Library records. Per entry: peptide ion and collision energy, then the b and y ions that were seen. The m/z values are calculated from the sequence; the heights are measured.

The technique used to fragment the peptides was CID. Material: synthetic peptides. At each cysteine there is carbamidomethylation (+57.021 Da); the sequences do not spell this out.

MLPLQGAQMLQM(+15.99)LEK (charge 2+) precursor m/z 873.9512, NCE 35
pk 245.132 0.1 = b2
pk 276.155 0.3 = y2
pk 342.185 0.5 = b3
pk 389.239 0.9 = y3
pk 455.269 0.7 = b4
pk 536.275 2.8 = y4
pk 554.280 0.1 = y9++
pk 583.327 2.2 = b5
pk 640.349 0.8 = b6
pk 646.820 2.2 = y11++
pk 664.333 5.0 = y5
pk 703.363 0.3 = y12++
pk 711.386 2.0 = b7
pk 751.889 100.0 = y13++
pk 777.417 3.9 = y6
pk 808.431 1.4 = y14++
pk 839.444 2.6 = b8
pk 908.458 4.3 = y7
pk 970.485 2.2 = b9
pk 1036.517 4.3 = y8
pk 1083.569 3.7 = b10
pk 1107.554 2.4 = y9
pk 1164.575 12.2 = y10
pk 1211.628 2.5 = b11
pk 1292.634 3.8 = y11
pk 1358.663 1.2 = b12
pk 1405.718 0.5 = y12
pk 1471.747 1.4 = b13
pk 1502.771 2.3 = y13
pk 1600.790 2.3 = b14
pk 1615.855 0.1 = y14

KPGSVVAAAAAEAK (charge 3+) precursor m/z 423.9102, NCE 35
pk 142.092 0.2 = b3++
pk 147.113 3.9 = y1
pk 174.100 0.1 = y3++
pk 209.618 0.5 = y4++
pk 218.150 34.3 = y2
pk 226.155 0.9 = b2
pk 235.142 0.7 = b5++
pk 245.137 9.6 = y5++
pk 280.656 26.8 = y6++
pk 283.176 0.6 = b3
pk 284.676 11.1 = b6++
pk 316.174 32.9 = y7++
pk 320.195 22.2 = b7++
pk 347.193 16.0 = y3
pk 351.693 32.4 = y8++
pk 355.713 49.6 = b8++
pk 370.208 3.1 = b4
pk 391.232 64.7 = b9++
pk 401.227 8.2 = y9++
pk 418.230 18.1 = y4
pk 426.751 1.2 = b10++
pk 462.269 10.4 = b11++
pk 469.277 13.7 = b5
pk 489.267 100.0 = y5
pk 494.277 2.6 = y11++
pk 522.788 1.7 = y12++
pk 526.790 12.4 = b12++
pk 560.304 69.7 = y6
pk 562.309 11.3 = b13++
pk 568.345 31.1 = b6
pk 571.314 6.3 = y13++
pk 631.341 28.1 = y7
pk 639.382 27.2 = b7
pk 702.378 16.6 = y8
pk 710.420 19.6 = b8
pk 781.457 7.9 = b9
pk 801.446 0.1 = y9
pk 852.494 0.6 = b10
pk 923.531 0.1 = b11

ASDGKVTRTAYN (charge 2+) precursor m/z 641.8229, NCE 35
pk 274.103 4.5 = b3
pk 279.648 1.1 = b6++
pk 296.124 13.3 = y2
pk 331.125 5.5 = b4
pk 367.161 1.2 = y3
pk 408.222 1.5 = b8++
pk 459.220 16.8 = b5
pk 468.209 3.8 = y4
pk 476.764 1.7 = y8++
pk 494.265 10.6 = b10++
pk 505.275 59.3 = y9++
pk 558.288 37.1 = b6
pk 562.788 29.3 = y10++
pk 575.796 100.0 = b11++
pk 624.310 60.1 = y5
pk 659.336 7.2 = b7
pk 725.358 59.6 = y6
pk 815.437 10.5 = b8
pk 824.426 64.3 = y7
pk 916.485 5.1 = b9
pk 987.522 19.8 = b10
pk 1009.543 6.0 = y9
pk 1124.569 3.6 = y10
pk 1150.585 4.6 = b11

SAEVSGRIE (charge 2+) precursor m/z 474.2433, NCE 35
pk 148.060 8.0 = y1
pk 159.076 13.1 = b2
pk 261.145 11.8 = y2
pk 281.153 4.9 = y5++
pk 288.119 30.1 = b3
pk 330.687 0.1 = y6++
pk 344.175 2.1 = b7++
pk 387.187 58.9 = b4
pk 395.209 21.9 = y7++
pk 400.717 4.9 = b8++
pk 417.246 3.5 = y3
pk 430.727 1.7 = y8++
pk 531.241 0.9 = b6
pk 561.299 100.0 = y5
pk 660.367 43.7 = y6
pk 687.342 11.4 = b7
pk 789.410 16.7 = y7
pk 800.426 17.0 = b8
pk 860.447 0.2 = y8

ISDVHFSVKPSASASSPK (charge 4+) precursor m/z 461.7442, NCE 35
pk 147.113 0.1 = y1
pk 166.102 0.1 = y3++
pk 201.123 1.5 = b2
pk 244.166 0.4 = y2
pk 245.137 0.3 = y5++
pk 276.642 0.8 = b5++
pk 316.150 0.7 = b3
pk 320.510 0.1 = y10+++
pk 324.172 0.1 = y7++
pk 331.198 0.1 = y3
pk 338.519 0.1 = b9+++
pk 350.177 0.1 = b6++
pk 353.533 0.1 = y11+++
pk 382.544 0.2 = y12+++
pk 393.693 0.2 = b7++
pk 415.219 0.3 = b4
pk 416.214 2.7 = y9++
pk 418.230 1.2 = y4
pk 431.566 0.9 = y13+++
pk 443.227 1.9 = b8++
pk 452.570 4.6 = b13+++
pk 476.249 0.2 = b14+++
pk 477.253 1.7 = y14+++
pk 480.261 0.5 = y10++
pk 489.267 0.4 = y5
pk 505.260 0.2 = b15+++
pk 507.274 0.4 = b9++
pk 510.275 11.8 = y15+++
pk 529.796 0.5 = y11++
pk 534.270 0.4 = b16+++
pk 548.618 27.2 = y16+++
pk 552.278 0.7 = b5
pk 555.801 0.1 = b10++
pk 566.621 0.1 = b17+++
pk 573.312 1.7 = y12++
pk 576.299 0.6 = y6
pk 577.628 100.0 = y17+++
pk 599.317 0.3 = b11++
pk 634.835 0.6 = b12++
pk 646.846 4.4 = y13++
pk 647.336 4.4 = y7
pk 678.351 0.3 = b13++
pk 699.346 0.2 = b6
pk 713.870 0.4 = b14++
pk 715.375 0.8 = y14++
pk 734.368 0.3 = y8
pk 757.386 0.1 = b15++
pk 764.910 0.1 = y15++
pk 786.378 0.1 = b7
pk 800.902 0.1 = b16++
pk 831.421 0.9 = y9
pk 885.446 0.2 = b8
pk 1013.541 0.1 = b9
pk 1110.594 0.1 = b10

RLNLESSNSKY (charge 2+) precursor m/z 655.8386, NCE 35
pk 270.192 2.5 = b2
pk 310.176 12.3 = y2
pk 343.161 0.6 = y6++
pk 357.201 2.0 = b6++
pk 384.235 8.2 = b3
pk 397.208 6.5 = y3
pk 464.225 0.1 = y8++
pk 497.319 25.3 = b4
pk 501.254 16.1 = b9++
pk 511.251 3.0 = y4
pk 521.246 1.6 = y9++
pk 565.302 8.3 = b10++
pk 577.788 0.7 = y10++
pk 598.283 9.5 = y5
pk 626.362 74.9 = b5
pk 685.315 18.2 = y6
pk 713.394 31.8 = b6
pk 800.426 28.4 = b7
pk 814.358 3.0 = y7
pk 914.469 62.5 = b8
pk 927.442 1.5 = y8
pk 1001.501 100.0 = b9
pk 1041.485 1.3 = y9
pk 1129.596 11.1 = b10
pk 1154.569 1.3 = y10

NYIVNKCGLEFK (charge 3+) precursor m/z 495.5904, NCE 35
pk 147.113 0.6 = y1
pk 147.594 0.6 = y2++
pk 212.116 0.1 = y3++
pk 268.658 0.6 = y4++
pk 278.114 26.7 = b2
pk 294.181 5.7 = y2
pk 297.168 0.1 = y5++
pk 366.706 1.5 = b6++
pk 377.184 2.3 = y6++
pk 391.198 20.5 = b3
pk 423.224 6.4 = y3
pk 441.231 2.6 = y7++
pk 446.721 2.8 = b7++
pk 475.232 3.6 = b8++
pk 490.266 7.2 = b4
pk 531.774 2.6 = b9++
pk 536.308 1.5 = y4
pk 547.787 77.7 = y9++
pk 593.329 5.0 = y5
pk 596.295 3.1 = b10++
pk 604.309 100.0 = b5
pk 604.329 100.0 = y10++
pk 685.860 7.8 = y11++
pk 732.404 0.7 = b6
pk 753.360 3.0 = y6
pk 881.455 0.1 = y7
pk 892.435 0.1 = b7
pk 949.456 0.2 = b8
pk 995.498 0.3 = y8
pk 1062.540 0.1 = b9